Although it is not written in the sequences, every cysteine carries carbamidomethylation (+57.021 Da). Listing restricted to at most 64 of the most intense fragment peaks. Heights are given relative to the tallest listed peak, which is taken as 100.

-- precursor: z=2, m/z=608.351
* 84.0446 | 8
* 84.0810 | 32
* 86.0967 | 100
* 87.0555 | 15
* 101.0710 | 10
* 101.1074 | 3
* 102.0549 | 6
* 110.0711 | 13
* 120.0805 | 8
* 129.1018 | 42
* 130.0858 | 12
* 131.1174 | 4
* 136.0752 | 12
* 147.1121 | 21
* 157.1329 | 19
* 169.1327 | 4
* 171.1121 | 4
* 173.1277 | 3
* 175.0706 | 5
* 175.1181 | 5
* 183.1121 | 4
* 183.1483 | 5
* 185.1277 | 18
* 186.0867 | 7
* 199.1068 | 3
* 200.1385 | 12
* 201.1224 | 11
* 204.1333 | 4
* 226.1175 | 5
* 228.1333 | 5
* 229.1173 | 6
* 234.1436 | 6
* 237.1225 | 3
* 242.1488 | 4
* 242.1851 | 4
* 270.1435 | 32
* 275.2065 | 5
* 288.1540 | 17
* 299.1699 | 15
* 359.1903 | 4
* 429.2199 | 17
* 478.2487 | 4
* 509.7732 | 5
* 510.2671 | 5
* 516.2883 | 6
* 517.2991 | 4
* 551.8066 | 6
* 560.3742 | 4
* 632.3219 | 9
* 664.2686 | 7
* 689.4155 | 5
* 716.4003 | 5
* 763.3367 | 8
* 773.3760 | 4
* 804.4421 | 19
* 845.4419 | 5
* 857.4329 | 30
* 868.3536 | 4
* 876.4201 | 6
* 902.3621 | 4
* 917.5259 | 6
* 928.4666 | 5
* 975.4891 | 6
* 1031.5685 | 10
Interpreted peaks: 147.1121 (y1 +K), 275.2065 (y2 +K), 560.3742 (y5 +ATL), 689.4155 (y6 +E), 804.4421 (y7 +D), 917.5259 (y8 +I), 1031.5685 (y9 +N), 516.2883 (y9^2), 551.8066 (y10^2 +A), 185.1277 (b2 +LA), 299.1699 (b3 +N), 129.1018 (y1-H2O), 130.0858 (y1-NH3), 157.1329 (a2), 84.0446 (imm(E-H2O)), 84.0810 (imm(K-NH3)), 86.0967 (imm(L/I)), 87.0555 (imm(N)), 101.1074 (imm(K)), 102.0549 (imm(E))
Candidate: LANIDEATLKK
ID confidence: firm, 99%
Elemental formula: C53H94N14O18 | Theoretical neutral mass: 1214.6871 Da | Share of listed intensity explained: 52% | Bonds covered: 8 of 10 | Species: Sparus aurata | Precursor neutral mass: 1214.687 Da | Residues whose order the peaks leave open: A7-L9
Looks chimeric with: KLVIVGDGACGK/2 at m/z 608.84, with 204.1333 (y2), 242.1851 (b2), 664.2686 (y7), 763.3367 (y8), 876.4201 (y9), 975.4891 (y10)

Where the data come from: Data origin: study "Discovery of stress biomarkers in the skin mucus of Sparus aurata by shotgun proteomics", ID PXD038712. Sampled organism(s): Sparus aurata. Cleavage enzyme: trypsin. Data acquired on Q Exactive.